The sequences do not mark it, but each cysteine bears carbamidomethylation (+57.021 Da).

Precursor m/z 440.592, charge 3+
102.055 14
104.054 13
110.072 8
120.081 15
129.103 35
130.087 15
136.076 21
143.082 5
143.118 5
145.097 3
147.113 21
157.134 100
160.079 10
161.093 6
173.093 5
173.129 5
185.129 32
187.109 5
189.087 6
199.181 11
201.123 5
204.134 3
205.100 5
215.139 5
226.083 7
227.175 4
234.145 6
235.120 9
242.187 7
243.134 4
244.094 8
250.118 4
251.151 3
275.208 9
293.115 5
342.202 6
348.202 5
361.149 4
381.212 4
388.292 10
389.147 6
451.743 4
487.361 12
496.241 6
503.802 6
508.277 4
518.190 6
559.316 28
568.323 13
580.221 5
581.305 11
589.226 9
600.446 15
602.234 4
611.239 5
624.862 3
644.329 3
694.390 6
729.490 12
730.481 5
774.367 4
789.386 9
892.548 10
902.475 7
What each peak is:
147.113  y1
275.208  y2
388.292  y3
487.361  y4
600.446  y5
729.490  y6
892.548  y7
503.802  y8 2+
568.323  y9 2+
624.862  y10 2+
185.129  b2
129.103  y1-H2O
130.087  y1-NH3
559.316  y9-H2O 2+
157.134  a2
215.139  int(IE-CO)
226.083  int(EN-H2O)
242.187  int(LK)
243.134  int(IE)
244.094  int(EN)
293.115  int(YE)
342.202  int(ELV)
102.055  imm. E
136.076  imm. Y
Proposed peptide: AIENYELVLKK
Chance of being right: 0.99
Competing matches: n/a
PTMs: none; Share of listed intensity explained: 62%; Bonds covered: 10 of 10; Protein's organism: Saccharomyces cerevisiae; Precursor neutral mass: 1318.754 Da

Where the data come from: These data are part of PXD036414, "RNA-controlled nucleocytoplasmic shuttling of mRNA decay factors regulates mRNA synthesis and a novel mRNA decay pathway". organism=Saccharomyces cerevisiae. The sample: treatment: anti-FLAG pull-down (bait Xrn1-FLAG); extract: SDS-PAGE in-gel tryptic digest. Digestion was done with trypsin. Instrument and fragmentation method: Q Exactive, HCD.